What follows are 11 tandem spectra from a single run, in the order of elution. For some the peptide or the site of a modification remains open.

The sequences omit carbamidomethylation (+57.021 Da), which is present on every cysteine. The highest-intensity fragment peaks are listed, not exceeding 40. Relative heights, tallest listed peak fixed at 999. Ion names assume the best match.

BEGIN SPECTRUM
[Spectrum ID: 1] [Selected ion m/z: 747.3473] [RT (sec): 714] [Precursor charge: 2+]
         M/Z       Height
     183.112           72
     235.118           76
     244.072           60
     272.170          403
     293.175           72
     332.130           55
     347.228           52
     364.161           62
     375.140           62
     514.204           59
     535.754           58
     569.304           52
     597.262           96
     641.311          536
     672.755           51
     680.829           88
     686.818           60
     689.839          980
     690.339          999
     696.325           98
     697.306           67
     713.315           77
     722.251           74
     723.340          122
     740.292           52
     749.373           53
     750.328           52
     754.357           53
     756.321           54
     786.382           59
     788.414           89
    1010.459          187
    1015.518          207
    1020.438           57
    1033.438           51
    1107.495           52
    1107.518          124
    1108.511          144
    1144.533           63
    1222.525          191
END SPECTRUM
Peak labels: 272.17 [y2+]; 1015.52 [y9+]; 641.31 [y11++]; 689.84 [y12++]; 1107.50 [b10+]; 1222.53 [b11+]; 680.83 [y12-H2O++]; 332.13 [b3-H2O+]; 235.12 [internal PH]; 364.16 [internal PHE]; 690.34 [y12++ 13C]
Putative peptide: DPHETQNLATDPR
Reliability: high
Not ruled out: none in contention
Modifications: none
Elemental formula: C61H96N20O24
Precursor error: -7.1 ppm
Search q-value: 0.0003
Organism: Homo sapiens
Residues whose order the peaks leave open: H3-E4, T5-T10, P12-R13

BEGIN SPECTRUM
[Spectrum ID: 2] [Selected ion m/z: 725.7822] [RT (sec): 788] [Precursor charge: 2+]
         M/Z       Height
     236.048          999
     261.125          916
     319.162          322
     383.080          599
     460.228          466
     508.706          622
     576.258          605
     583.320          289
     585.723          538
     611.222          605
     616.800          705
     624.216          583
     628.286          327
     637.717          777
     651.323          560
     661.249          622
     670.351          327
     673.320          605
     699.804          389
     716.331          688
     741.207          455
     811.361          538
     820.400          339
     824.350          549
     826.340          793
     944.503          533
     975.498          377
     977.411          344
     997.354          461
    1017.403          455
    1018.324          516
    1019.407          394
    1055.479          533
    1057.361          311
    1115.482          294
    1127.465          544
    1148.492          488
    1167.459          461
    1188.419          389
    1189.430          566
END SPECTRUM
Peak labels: 820.40 [y7+]; 1127.47 [y9+]; 1189.43 [b9+]
Putative peptide: CYCM(+15.99)TDDKVDK
Reliability: high
Not ruled out: none in contention
Modifications: oxidation on M4
Elemental formula: C57H91N15O23S3
Precursor error: -5.2 ppm
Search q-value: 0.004
Organism: Homo sapiens
Residues whose order the peaks leave open: C1-Y2, C3-M4, T5-V9, D10-K11

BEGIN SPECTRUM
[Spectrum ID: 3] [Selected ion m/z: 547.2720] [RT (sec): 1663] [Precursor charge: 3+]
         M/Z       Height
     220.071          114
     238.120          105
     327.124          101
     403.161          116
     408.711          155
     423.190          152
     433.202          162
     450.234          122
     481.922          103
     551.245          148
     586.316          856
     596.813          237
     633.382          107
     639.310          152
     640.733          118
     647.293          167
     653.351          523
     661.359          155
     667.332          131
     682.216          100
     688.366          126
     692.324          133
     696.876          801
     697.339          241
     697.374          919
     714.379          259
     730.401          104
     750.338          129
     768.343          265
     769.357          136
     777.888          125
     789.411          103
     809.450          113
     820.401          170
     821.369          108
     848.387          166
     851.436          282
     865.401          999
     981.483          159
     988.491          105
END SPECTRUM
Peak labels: 586.32 [y5+]; 714.38 [y6+]; 851.44 [y7+]; 596.81 [y10++]; 653.35 [y11++]; 696.88 [y12++]; 697.34 [y6-NH3+]; 688.37 [y12-NH3++]; 220.07 [a2+]; 820.40 [precursor++]; 697.37 [y12++ 13C]
Putative peptide: SCSLVLEHQPDNIK
Reliability: high
Not ruled out: none in contention
Modifications: only the fixed ones
Elemental formula: C69H114N20O24S
Precursor error: -5.7 ppm
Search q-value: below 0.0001
Organism: Homo sapiens
Residues whose order the peaks leave open: S1-C2, V5-E7, P10-K14

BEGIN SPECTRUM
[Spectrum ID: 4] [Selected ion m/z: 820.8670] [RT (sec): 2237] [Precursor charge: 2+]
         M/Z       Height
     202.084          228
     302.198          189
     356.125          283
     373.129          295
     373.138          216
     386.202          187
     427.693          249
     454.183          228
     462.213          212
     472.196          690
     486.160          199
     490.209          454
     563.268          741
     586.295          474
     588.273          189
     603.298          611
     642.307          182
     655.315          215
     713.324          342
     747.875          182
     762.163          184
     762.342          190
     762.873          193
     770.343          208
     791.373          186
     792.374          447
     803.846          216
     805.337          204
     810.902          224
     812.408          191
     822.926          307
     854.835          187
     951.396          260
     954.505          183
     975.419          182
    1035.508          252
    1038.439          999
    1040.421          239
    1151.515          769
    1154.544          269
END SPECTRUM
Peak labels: 563.27 [y5+]; 791.37 [y7+]; 951.40 [y8+]; 1038.44 [y9+]; 1151.52 [y10+]; 490.21 [b5+]; 603.30 [b6+]; 373.14 [b4-H2O+]; 472.20 [b5-H2O+]; 462.21 [a5+]
Putative peptide: ESSSVLSCDISVDDK
Reliability: high
Not ruled out: none in contention
Modifications: only the fixed ones
Elemental formula: C65H109N17O30S
Precursor error: -3.2 ppm
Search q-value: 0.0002
Residues whose order the peaks leave open: E1-V5, D9-I10, S11-K15

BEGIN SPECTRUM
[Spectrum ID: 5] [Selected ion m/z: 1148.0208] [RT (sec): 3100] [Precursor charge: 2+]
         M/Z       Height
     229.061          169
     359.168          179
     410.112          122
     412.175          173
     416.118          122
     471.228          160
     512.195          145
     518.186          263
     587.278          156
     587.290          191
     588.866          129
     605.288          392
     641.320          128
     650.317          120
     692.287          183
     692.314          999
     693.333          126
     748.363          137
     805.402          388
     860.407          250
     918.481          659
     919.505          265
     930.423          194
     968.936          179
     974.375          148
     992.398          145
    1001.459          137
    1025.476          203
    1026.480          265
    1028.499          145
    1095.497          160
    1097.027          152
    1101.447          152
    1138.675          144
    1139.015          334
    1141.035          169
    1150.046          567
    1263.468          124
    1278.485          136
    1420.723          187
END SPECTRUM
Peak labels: 605.29 [y7+]; 692.31 [y8+]; 805.40 [y9+]; 918.48 [y10+]; 968.94 [y18++]; 1025.48 [y19++]; 359.17 [b3+]; 587.29 [b5+]; 1278.49 [b10+]; 587.28 [y7-H2O+]; 229.06 [b2-NH3+]; 1101.45 [b9-NH3+]; 1139.02 [precursor-H2O++]; 518.19 [internal IDCE]
Putative peptide: NMLIDCENQCVIISGESGAGK
Reliability: high
Not ruled out: none in contention
Modifications: only the fixed ones
Elemental formula: C92H155N27O35S3
Precursor error: -3.1 ppm
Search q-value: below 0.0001
Organism: Homo sapiens
Residues whose order the peaks leave open: N1-M2, I4-D5, C6-C10, G15-K21

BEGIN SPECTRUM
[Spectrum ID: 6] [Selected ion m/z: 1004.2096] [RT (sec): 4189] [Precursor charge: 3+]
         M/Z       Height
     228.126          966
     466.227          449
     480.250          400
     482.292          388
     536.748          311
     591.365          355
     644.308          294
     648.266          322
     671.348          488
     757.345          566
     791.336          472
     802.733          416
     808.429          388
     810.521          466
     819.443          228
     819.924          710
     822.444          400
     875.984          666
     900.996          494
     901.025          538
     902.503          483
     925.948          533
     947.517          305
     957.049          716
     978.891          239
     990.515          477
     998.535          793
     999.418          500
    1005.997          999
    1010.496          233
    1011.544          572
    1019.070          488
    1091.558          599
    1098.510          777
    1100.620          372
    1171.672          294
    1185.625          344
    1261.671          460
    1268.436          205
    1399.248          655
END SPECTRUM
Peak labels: 990.52 [y8+]; 1091.56 [y9+]; 1261.67 [y11+]; 957.05 [y17++]; 757.35 [b6+]; 1098.51 [b9+]; 998.54 [precursor-NH3+++]; 482.29 [internal PSIIA]
Putative peptide: LTFEEHINNIKPSIIAVTLACEELKK
Reliability: low
Not ruled out: none in contention

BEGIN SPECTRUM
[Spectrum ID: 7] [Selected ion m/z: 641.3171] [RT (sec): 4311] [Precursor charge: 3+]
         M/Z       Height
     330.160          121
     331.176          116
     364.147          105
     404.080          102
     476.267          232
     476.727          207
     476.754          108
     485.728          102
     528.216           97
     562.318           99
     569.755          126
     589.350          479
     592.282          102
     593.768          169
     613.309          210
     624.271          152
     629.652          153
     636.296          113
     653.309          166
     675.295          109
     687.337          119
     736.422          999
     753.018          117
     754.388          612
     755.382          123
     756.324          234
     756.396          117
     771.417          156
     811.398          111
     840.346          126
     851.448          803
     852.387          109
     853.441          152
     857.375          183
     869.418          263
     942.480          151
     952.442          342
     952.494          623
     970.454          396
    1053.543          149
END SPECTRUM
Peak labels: 857.38 [y7+]; 970.45 [y8+]; 485.73 [y8++]; 952.49 [b8+]; 476.75 [b8++]; 840.35 [y7-NH3+]; 952.44 [y8-H2O+]; 476.73 [y8-H2O++]; 330.16 [b6-NH3++]; 771.42 [b7-H2O+]
Putative peptide: GRGLEYLYLSVHDEDR
Reliability: low
Not ruled out: none in contention
Looks chimeric with: LNEHFLNTTDFLDTIK [z=3] - 736.42 [y6+]; 754.39 [b6+]; 851.45 [y7+]; 1053.54 [y9+]

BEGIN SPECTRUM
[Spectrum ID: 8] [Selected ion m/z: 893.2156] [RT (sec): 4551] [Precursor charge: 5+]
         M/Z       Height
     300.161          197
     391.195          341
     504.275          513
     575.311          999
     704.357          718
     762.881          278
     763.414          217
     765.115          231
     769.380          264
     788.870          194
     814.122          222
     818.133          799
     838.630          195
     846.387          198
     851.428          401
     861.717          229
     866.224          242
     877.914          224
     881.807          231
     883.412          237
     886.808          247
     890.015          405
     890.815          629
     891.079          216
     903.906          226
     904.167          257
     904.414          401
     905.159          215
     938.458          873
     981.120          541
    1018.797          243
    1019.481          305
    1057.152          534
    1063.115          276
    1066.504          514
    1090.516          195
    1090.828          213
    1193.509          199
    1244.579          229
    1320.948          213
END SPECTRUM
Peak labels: 391.20 [y3+]; 504.28 [y4+]; 575.31 [y5+]; 704.36 [y6+]; 851.43 [y7+]; 938.46 [y8+]; 1066.50 [y9+]; 1090.52 [y19++]
Putative peptide: (-17.03)-QTGRPEM(+15.99)VVGWYHSHPGFGCWLSGVDINTQQSFEALSER
Reliability: low
Not ruled out: none in contention

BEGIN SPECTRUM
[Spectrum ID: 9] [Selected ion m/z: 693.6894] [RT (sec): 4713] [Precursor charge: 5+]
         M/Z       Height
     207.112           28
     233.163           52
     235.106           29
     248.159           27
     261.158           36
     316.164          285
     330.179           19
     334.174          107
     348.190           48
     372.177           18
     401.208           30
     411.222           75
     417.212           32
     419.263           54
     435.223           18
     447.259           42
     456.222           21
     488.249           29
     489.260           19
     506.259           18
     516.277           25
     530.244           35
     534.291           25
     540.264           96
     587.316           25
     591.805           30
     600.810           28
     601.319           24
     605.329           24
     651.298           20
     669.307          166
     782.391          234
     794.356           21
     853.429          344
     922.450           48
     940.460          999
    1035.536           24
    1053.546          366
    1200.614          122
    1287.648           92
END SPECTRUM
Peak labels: 591.81 [y10++]; 401.21 [b4+]
Putative peptide: AESLIHCSQCENSGHPSCLDMTMELVSMIK
Reliability: low
Not ruled out: none in contention
Looks chimeric with: VSFLSALEEYTK [z=2] - 248.16 [y2+]; 334.17 [b3+]; 411.22 [y3+]; 447.26 [b4+]; 534.29 [b5+]; 540.26 [y4+]; 605.33 [b6+]; 669.31 [y5+]; 782.39 [y6+]; 853.43 [y7+]; 940.46 [y8+]; 1053.55 [y9+]; 1200.61 [y10+]; 1287.65 [y11+]

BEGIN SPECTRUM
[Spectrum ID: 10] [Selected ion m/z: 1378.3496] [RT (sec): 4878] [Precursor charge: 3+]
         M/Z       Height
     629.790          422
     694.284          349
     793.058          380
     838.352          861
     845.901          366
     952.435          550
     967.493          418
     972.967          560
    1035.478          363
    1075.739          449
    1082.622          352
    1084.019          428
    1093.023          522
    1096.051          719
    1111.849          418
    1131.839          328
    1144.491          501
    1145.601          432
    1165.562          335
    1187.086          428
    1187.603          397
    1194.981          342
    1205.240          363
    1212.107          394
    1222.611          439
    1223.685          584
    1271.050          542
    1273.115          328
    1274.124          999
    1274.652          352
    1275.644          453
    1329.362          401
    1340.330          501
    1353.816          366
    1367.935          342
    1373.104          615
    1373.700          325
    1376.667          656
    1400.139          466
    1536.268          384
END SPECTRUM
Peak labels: 694.28 [y6+]; 838.35 [y8+]; 629.79 [b10++]; 1187.09 [b22++]; 1222.61 [b23++]; 1273.12 [b24++]; 1035.48 [b19-H2O++]
Putative peptide: DRFPYLSESYLITTDAAGSIATATPDGGVVLISGTGSNCR
Reliability: low
Not ruled out: none in contention

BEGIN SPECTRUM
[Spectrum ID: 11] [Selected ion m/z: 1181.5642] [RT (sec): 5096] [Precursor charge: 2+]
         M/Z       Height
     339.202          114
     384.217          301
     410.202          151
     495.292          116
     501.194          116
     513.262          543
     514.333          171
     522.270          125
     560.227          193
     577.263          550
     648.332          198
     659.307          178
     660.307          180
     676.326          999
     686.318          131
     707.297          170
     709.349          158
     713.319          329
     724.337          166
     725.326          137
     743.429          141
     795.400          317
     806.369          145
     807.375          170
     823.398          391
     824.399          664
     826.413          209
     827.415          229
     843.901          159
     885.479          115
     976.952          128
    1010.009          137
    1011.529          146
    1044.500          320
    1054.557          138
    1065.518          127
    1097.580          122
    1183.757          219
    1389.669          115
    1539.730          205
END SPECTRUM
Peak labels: 713.32 [y5+]; 826.41 [y6+]; 1097.58 [y9+]; 1539.73 [y13+]; 843.90 [y14++]; 384.22 [b4+]; 513.26 [b5+]; 676.33 [b6+]; 823.40 [b7+]; 659.31 [b6-NH3+]; 806.37 [b7-NH3+]; 648.33 [a6+]; 795.40 [a7+]
Putative peptide: VANVEYFPEESSALIEFFDR
Reliability: high
Not ruled out: none in contention
Modifications: none
Elemental formula: C109H156N24O35
Precursor error: -1.1 ppm
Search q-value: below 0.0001
Organism: Homo sapiens
Residues whose order the peaks leave open: V1-V4, P8-S11, S12-L14, E16-R20

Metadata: The sample under study is from Homo sapiens. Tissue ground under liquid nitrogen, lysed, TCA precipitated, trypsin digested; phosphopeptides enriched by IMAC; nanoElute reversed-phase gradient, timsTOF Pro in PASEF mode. Recorded for this sample: material: esophagogastric junction tissue. The digest was prepared with trypsin.